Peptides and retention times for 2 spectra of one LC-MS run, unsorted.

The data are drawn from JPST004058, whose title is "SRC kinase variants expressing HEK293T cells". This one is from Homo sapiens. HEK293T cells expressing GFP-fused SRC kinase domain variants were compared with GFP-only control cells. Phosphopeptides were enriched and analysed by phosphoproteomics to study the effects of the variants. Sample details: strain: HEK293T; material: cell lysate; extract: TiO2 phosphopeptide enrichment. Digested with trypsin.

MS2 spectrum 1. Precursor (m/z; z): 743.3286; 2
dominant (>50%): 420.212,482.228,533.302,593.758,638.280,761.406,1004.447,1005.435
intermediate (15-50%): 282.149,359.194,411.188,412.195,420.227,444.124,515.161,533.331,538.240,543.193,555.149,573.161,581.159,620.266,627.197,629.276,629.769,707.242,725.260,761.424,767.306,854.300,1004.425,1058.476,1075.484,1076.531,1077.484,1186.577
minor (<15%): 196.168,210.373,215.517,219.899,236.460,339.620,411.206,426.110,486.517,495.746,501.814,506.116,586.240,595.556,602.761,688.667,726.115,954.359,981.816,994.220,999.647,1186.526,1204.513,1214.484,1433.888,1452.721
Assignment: (pyro)-QVAEAY(ph)EVLSDAK, very high
Ion assignments:
y4: 420.212
y5: 533.302
y7: 761.406
y10-H2O^2: 593.758
y11^2: 638.280
b5: 482.228
y8: 1004.425
b4: 411.188
b7: 854.300
y9^2: 538.240
b6-H2O: 707.242
internal EAY(ph)E: 573.161
b3: 282.149
y9: 1075.484
b6: 725.260
y11-H2O^2: 629.276
y11-NH3^2: 629.769
y10^2: 602.761
y10-H2O: 1186.526
y10: 1204.513
Eluted at 42.8 min

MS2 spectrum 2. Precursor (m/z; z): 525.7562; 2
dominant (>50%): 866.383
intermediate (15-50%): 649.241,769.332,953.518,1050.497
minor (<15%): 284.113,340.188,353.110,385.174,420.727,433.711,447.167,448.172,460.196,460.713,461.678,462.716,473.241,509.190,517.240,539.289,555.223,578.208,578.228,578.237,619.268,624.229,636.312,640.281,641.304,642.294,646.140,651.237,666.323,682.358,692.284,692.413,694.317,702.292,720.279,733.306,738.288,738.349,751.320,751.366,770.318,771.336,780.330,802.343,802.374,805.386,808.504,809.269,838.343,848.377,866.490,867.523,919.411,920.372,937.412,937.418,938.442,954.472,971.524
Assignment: IAPELY(ph)HK, very high
Ion assignments:
y6: 866.383
y5: 769.332
y5-H2O: 751.320
y7: 937.418
y4: 640.281
y6-H2O: 848.377
precursor-NH3^2: 517.240
internal PELY(ph)H: 720.279
y3-H2O: 509.190
y5^2: 385.174
internal PEL: 340.188
y7-H2O: 919.411
Eluted at 20.2 min